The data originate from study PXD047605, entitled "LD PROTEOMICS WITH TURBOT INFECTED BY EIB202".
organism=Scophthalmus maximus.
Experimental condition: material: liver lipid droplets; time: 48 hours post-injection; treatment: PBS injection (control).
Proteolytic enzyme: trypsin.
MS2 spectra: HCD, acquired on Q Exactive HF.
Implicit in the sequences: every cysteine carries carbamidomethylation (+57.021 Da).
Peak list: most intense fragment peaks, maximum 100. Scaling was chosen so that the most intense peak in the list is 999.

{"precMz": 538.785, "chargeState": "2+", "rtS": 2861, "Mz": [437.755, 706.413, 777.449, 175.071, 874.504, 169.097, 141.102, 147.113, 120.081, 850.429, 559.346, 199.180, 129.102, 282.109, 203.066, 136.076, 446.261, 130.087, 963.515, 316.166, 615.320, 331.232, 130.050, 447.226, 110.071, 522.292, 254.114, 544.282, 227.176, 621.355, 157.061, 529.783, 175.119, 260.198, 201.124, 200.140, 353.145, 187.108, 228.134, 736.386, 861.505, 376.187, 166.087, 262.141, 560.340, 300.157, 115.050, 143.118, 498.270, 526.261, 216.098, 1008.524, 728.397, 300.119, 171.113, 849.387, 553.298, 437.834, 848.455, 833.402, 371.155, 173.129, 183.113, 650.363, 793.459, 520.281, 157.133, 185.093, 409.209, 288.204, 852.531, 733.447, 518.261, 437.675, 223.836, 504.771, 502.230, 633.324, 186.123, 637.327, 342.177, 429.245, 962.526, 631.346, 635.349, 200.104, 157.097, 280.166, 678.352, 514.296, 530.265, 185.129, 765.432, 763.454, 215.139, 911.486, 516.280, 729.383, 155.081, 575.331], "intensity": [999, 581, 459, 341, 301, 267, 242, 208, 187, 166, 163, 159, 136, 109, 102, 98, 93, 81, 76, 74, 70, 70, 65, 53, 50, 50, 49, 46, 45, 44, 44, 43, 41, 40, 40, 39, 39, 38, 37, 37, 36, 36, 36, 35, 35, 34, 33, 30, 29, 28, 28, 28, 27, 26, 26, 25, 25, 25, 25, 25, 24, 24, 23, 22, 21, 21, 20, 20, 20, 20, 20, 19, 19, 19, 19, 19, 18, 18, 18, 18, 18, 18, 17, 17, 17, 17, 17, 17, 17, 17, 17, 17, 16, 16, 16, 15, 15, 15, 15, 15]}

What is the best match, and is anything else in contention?
DSPAFIDALK (prob. 99%)

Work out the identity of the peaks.
- y(1), 147.113
- y(2), 260.198
- y(3), 331.232
- y(4), 446.261
- y(5), 559.346
- y(6), 706.413
- y(7), 777.449
- y(8), 874.504
- y(8)++, 437.755
- b(2), 203.066
- b(3), 300.119
- b(4), 371.155
- y(1)-H2O, 129.102
- y(1)-NH3, 130.087
- y(8)-NH3++, 429.245
- b(3)-H2O, 282.109
- b(4)-H2O, 353.145
- a(2), 175.071
- p-H2O++, 529.783
- int. PA-CO, 141.102
- int. SP-CO, 157.097
- int. AL-CO, 157.133
- int. PA, 169.097
- int. SP, 185.093
- int. AL, 185.129
- int. IDA, 300.157
- int. PAF, 316.166
- int. FID, 376.187
- int. AFID, 447.226
- imm. F, 120.081

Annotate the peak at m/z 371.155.
You are looking at b(4) at m/z 371.155, which corresponds to the first 4 residues (DSPA), charge 1+.

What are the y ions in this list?
y1, y2, y3, y4, y5, y6, y7 and y8.

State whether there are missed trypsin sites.
No.